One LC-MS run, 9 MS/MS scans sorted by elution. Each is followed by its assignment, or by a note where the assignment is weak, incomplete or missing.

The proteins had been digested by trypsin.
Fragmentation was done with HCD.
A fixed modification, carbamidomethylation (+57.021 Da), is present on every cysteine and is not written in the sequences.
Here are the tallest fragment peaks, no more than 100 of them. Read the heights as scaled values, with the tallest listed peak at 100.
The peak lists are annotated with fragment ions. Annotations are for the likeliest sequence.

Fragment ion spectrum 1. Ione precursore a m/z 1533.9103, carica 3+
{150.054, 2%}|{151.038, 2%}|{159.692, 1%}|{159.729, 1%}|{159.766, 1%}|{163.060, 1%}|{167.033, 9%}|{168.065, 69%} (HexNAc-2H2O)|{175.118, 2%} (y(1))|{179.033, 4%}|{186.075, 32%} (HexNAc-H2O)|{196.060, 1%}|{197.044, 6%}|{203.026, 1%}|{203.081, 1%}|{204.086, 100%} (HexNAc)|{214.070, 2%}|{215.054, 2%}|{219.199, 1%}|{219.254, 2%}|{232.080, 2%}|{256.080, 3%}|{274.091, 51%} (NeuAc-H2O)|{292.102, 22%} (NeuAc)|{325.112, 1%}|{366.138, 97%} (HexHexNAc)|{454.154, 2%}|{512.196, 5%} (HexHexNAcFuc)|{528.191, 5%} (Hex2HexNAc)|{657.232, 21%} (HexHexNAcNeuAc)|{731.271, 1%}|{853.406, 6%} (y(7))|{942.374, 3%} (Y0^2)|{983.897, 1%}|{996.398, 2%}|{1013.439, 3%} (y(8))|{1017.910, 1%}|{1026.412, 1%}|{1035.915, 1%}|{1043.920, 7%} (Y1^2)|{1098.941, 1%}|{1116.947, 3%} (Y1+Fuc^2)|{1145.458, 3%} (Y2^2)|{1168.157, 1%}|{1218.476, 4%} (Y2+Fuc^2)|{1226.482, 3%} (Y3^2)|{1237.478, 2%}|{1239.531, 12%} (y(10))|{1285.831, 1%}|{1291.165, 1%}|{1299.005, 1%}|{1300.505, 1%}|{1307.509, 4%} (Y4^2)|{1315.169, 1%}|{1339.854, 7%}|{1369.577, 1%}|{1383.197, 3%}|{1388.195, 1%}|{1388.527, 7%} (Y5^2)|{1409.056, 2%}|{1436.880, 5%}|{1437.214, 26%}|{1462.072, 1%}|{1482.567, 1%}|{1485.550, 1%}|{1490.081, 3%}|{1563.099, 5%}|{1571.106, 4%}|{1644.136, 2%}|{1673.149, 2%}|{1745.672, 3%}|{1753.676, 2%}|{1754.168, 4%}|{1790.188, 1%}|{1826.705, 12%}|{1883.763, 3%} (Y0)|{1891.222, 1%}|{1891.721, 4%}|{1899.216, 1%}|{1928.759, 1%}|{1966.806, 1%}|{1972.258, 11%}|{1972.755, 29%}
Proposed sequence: GPN(HexNAc5Hex6Fuc1NeuAc2)CSEPECPGNCHLR
Match probability: 0.90
Runners-up: none in contention
Mods: an N-glycan of composition HexNAc5Hex6Fuc1NeuAc2 on N3
Calculated monoisotopic mass: 4598.7134 Da

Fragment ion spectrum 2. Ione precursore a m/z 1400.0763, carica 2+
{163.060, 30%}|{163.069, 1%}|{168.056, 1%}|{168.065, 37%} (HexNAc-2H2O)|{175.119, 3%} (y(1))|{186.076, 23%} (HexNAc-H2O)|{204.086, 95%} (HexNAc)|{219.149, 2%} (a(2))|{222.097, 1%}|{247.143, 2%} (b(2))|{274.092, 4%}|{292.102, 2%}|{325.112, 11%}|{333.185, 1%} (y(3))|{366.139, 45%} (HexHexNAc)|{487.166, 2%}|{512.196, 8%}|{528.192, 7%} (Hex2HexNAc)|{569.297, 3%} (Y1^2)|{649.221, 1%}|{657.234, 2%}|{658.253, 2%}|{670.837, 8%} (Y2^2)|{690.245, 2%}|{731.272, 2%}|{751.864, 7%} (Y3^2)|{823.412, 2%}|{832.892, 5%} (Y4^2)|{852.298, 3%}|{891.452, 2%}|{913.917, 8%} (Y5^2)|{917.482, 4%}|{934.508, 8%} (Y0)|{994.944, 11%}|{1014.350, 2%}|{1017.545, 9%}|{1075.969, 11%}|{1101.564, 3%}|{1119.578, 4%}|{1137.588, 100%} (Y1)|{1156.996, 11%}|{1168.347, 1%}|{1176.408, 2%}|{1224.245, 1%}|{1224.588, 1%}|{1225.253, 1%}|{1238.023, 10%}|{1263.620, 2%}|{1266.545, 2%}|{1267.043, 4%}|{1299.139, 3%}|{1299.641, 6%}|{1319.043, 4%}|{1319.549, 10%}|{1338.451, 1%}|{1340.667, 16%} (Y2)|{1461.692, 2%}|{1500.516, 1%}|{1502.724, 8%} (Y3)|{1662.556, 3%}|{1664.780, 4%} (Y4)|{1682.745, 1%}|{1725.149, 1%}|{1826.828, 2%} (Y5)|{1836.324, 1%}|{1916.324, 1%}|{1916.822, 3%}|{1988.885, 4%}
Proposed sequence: FVLQNASR, glycosylated (about 1865 Da of glycan, composition uncertain)
Match probability: 0.90
Runners-up: none in contention

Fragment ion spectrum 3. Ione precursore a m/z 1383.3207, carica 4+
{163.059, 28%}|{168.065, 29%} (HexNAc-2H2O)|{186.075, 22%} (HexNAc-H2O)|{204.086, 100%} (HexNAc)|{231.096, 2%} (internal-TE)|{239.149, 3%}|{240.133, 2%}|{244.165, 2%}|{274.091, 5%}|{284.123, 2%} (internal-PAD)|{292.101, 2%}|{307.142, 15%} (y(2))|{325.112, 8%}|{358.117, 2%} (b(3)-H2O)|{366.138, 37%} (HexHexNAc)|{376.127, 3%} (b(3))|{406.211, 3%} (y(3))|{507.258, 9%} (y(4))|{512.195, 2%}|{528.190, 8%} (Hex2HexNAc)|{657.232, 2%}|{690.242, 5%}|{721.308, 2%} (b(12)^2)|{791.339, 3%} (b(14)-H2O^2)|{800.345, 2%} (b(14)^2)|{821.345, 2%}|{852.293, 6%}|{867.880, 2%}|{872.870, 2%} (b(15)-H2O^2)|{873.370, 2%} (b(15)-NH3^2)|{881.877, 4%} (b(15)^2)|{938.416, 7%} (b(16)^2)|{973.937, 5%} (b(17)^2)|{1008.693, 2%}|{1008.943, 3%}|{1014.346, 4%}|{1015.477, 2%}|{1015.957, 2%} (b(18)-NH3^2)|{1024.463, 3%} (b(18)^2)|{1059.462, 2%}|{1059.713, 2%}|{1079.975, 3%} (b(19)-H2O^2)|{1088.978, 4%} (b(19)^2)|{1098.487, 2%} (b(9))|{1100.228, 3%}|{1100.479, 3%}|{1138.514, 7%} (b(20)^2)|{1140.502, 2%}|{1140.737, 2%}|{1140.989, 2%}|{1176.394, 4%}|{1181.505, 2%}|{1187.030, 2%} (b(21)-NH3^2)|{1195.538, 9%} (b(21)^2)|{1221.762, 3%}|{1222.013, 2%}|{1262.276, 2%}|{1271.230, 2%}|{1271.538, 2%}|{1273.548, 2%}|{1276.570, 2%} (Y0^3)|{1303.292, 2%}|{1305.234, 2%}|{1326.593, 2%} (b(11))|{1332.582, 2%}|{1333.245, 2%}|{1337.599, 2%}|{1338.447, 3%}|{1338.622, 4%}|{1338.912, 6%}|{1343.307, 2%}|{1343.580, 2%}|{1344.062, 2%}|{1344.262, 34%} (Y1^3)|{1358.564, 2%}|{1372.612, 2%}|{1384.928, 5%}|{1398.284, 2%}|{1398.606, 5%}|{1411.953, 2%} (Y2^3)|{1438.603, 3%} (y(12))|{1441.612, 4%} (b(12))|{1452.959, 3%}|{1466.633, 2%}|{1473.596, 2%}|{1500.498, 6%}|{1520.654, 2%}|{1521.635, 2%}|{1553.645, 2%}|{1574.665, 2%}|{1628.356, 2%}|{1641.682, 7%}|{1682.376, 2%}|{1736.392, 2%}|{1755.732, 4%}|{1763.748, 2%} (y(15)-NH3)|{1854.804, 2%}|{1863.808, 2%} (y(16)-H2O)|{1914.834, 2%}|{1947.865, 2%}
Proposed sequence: CSQKPVTHCVEDGTYLATEVNPADTCCNITVCK, glycosylated (about 1703 Da of glycan, composition uncertain)
Match probability: 0.90
Runners-up: none in contention

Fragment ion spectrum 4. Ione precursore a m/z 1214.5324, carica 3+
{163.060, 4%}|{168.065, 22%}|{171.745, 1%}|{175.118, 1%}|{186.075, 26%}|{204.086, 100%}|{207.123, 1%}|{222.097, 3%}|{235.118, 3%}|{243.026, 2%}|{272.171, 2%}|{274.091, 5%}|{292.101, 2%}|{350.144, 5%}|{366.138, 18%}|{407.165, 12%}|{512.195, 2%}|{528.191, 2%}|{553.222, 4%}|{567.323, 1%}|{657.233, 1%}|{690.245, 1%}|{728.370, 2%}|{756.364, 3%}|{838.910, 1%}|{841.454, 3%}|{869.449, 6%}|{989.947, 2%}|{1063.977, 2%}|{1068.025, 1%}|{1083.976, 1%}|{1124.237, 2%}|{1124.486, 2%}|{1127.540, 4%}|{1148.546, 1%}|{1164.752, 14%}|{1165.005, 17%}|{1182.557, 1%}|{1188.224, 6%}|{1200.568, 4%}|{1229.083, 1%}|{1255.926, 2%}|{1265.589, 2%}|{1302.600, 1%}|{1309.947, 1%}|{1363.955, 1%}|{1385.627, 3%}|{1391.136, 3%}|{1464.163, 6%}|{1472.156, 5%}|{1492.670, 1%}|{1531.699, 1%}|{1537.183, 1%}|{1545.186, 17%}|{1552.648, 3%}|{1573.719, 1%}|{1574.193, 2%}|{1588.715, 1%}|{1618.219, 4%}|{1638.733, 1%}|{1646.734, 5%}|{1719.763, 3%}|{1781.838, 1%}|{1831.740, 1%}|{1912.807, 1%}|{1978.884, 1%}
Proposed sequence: no peptide assigned

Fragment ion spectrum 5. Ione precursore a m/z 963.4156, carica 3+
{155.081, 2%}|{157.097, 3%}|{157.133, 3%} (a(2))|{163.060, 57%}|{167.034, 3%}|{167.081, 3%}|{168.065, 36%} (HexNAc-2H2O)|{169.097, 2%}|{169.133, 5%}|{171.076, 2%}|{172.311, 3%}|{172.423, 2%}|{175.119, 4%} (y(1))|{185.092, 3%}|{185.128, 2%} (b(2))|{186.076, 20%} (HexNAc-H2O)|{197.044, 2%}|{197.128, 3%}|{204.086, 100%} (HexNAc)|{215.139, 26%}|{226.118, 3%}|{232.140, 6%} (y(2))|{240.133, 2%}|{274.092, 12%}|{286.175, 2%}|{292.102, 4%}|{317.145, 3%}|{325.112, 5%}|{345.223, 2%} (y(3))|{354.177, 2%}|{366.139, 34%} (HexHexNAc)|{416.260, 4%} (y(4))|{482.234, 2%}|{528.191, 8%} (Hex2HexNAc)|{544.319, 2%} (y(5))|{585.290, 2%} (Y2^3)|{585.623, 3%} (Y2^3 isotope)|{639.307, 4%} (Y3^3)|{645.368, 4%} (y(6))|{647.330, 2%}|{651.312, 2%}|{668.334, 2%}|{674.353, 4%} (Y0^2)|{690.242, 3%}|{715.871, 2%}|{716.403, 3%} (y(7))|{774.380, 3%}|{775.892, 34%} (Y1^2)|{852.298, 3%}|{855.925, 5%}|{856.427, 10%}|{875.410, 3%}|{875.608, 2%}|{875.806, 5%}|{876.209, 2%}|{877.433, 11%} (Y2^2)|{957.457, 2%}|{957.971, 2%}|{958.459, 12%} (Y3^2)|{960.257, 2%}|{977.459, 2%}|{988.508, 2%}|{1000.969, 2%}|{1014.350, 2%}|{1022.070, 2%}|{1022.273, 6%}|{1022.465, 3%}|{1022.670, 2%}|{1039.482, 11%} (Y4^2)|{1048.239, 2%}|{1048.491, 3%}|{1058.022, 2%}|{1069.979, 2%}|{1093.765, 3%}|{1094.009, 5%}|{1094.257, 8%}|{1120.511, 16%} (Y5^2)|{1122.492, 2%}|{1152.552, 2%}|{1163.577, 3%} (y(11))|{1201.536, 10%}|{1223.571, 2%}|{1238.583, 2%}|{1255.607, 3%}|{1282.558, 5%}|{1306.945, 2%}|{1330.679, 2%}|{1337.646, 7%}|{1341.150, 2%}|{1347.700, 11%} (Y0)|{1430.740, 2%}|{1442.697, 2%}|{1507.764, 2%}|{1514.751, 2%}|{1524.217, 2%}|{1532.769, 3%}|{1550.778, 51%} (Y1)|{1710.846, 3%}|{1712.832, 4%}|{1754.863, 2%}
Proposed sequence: ALGFENATQALGR, glycosylated (about 1541 Da of glycan, composition uncertain)
Match probability: 0.90
Runners-up: none in contention

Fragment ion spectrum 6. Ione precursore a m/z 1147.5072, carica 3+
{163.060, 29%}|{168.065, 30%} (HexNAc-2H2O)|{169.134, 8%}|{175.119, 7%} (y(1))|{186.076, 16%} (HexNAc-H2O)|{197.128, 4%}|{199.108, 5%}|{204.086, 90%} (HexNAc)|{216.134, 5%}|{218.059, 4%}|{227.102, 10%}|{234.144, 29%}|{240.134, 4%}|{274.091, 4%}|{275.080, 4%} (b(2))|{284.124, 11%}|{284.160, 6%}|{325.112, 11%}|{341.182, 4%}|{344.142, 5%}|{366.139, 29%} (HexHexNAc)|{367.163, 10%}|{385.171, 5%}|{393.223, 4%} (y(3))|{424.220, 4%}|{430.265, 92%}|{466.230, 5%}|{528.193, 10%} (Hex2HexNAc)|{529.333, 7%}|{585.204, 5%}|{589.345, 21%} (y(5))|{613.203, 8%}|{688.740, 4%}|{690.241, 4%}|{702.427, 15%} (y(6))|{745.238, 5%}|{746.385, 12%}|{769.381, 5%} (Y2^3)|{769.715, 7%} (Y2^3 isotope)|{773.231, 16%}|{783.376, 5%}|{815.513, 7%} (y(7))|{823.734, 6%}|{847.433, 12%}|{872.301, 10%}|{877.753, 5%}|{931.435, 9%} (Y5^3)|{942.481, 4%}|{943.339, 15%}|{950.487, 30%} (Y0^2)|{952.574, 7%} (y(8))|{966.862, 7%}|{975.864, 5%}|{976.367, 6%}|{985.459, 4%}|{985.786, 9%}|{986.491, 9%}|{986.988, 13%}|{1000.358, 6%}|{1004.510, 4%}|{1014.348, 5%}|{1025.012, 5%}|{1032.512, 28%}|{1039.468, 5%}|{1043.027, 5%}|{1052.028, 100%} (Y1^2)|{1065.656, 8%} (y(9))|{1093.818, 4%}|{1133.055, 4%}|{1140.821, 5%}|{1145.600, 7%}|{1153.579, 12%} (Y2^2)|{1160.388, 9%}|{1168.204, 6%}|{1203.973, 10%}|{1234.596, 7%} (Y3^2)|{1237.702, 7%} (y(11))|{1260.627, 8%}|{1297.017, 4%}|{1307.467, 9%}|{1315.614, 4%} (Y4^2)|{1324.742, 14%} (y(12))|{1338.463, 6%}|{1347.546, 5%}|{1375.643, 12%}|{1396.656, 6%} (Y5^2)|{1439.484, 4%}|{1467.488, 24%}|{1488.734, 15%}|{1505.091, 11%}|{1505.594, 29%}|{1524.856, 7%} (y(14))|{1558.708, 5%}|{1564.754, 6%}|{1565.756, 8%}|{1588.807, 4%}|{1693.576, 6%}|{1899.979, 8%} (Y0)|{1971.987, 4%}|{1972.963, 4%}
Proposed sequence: N(HexNAc2Hex7)CTSISGDLHILPVAFR
Match probability: 0.90
Runners-up: none in contention
Mods: an N-glycan of composition HexNAc2Hex7 on N1
Calculated monoisotopic mass: 3439.4958 Da

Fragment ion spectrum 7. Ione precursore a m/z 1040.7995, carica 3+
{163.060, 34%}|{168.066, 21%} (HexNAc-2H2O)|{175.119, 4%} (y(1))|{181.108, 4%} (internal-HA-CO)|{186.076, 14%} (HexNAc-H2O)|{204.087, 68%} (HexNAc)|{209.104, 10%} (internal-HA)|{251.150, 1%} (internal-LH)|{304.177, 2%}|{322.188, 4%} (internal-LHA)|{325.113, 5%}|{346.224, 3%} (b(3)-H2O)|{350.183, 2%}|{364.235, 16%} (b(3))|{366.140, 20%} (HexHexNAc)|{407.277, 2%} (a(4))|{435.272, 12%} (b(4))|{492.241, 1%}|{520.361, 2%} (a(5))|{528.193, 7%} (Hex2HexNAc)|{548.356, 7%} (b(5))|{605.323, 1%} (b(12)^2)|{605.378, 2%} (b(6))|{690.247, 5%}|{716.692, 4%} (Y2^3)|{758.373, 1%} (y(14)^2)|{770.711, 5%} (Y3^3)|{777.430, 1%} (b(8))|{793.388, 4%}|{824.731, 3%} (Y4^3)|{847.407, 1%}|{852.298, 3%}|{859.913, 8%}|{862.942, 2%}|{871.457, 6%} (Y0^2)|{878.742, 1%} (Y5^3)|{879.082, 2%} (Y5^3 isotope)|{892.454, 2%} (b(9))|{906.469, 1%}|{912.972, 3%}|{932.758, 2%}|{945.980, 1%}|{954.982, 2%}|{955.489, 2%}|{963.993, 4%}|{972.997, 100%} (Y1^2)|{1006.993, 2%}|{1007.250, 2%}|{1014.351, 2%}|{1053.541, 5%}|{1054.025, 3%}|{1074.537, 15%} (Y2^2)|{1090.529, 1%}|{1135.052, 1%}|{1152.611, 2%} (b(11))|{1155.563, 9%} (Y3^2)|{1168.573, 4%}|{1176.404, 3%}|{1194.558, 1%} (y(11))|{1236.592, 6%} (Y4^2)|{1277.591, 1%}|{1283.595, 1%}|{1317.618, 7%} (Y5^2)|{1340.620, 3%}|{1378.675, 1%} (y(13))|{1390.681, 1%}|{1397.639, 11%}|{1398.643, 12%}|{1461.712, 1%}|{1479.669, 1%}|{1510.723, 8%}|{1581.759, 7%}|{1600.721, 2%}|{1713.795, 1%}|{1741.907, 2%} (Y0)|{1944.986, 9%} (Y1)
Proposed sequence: LLHALGGDDFLGMLN(HexNAc2Hex6)R
Match probability: 0.90
Runners-up: none in contention
Mods: an N-glycan of composition HexNAc2Hex6 on N15
Calculated monoisotopic mass: 3119.3738 Da

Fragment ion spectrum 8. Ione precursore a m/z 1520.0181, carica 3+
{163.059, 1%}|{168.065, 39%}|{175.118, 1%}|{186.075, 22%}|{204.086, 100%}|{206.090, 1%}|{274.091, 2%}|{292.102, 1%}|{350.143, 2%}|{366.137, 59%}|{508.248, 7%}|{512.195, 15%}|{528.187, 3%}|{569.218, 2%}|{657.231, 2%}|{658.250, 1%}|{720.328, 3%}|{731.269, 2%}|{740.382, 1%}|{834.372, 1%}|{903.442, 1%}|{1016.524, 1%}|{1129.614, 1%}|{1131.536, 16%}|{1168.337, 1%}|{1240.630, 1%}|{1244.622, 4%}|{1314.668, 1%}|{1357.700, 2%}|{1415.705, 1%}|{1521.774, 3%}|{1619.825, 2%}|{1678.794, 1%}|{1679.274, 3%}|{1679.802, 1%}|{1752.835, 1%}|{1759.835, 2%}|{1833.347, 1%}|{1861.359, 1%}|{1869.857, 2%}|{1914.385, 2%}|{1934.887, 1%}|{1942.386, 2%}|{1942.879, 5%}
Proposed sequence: no peptide assigned

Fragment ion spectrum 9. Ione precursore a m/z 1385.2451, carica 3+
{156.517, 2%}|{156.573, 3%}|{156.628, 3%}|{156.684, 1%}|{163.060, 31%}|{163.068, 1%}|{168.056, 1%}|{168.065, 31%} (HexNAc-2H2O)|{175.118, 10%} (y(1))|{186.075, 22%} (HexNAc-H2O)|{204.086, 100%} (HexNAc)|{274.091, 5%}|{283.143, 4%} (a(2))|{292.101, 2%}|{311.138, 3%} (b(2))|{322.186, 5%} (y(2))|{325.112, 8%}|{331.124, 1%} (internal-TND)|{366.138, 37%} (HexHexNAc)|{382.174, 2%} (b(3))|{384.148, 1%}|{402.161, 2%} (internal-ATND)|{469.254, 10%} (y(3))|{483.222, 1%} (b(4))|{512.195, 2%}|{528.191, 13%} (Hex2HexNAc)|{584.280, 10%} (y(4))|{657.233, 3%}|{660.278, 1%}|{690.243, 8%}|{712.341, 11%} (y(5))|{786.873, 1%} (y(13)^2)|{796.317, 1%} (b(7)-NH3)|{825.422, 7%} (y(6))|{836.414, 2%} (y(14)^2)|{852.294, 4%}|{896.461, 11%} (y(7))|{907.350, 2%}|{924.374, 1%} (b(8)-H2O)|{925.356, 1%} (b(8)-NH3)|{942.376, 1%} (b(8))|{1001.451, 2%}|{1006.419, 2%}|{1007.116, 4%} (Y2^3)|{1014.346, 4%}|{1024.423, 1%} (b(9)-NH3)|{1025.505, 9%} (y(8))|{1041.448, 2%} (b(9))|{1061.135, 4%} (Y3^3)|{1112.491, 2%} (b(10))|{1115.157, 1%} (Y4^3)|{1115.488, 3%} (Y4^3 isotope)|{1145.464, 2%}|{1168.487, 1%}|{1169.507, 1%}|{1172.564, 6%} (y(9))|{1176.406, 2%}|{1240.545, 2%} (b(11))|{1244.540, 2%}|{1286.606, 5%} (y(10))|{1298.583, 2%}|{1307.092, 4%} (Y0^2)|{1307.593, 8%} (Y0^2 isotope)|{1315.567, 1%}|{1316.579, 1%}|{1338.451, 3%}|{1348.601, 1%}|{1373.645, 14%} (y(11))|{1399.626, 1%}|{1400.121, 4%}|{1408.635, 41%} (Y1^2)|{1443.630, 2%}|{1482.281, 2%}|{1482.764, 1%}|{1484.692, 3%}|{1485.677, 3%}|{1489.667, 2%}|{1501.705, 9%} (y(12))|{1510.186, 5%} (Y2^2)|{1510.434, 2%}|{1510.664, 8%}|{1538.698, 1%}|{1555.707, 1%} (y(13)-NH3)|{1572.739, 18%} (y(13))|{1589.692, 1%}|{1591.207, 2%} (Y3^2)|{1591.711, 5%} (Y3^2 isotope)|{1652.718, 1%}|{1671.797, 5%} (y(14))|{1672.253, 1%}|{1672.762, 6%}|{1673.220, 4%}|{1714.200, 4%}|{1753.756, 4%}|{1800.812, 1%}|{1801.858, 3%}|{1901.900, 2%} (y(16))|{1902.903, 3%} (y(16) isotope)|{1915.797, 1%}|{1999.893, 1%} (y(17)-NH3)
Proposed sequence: FYATNDTEVAQSNFEALQDFFR with an N-glycan of about 1541 Da, composition not settled
Match probability: 0.90
Runners-up: none in contention